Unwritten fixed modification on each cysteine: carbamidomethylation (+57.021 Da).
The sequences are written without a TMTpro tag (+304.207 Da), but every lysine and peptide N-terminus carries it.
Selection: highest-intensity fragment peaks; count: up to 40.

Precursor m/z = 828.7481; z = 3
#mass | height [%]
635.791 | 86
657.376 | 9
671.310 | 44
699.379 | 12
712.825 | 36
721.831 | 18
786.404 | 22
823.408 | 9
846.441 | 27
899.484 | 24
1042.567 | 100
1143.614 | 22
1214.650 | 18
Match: HSQELQY[Phospho]ATPVFQEVAPR, probability 90%
Chemical formula: C102[13C]7H168N27[15N]2O35P; Theoretical neutral mass: 2483.2171 Da; Error: +2.2 ppm; Intensity explained: 96%; Protein match: Allergin-1 (MILR1, Q7Z6M3); Residues: 307-324; Organism: Homo sapiens; Order not shown by the fragments: H1-E4, Q6-Y7, P10-V11, Q13-R18
Matched peaks: y9 1042.57 | b7(2+) 635.79 | b8(2+) 671.31 | b9-H2O(2+) 712.83 | y7 846.44 | b5 899.48 | b4 786.40 | y10 1143.61 | y11 1214.65 | b9(2+) 721.83 | y6 699.38

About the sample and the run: The sample comes from Homo sapiens. Conditions of this sample: strain: Cuto28 (ROS1 fusion lung adenocarcinoma cell line); material: cells. enzyme=trypsin. Recorded on Q Exactive.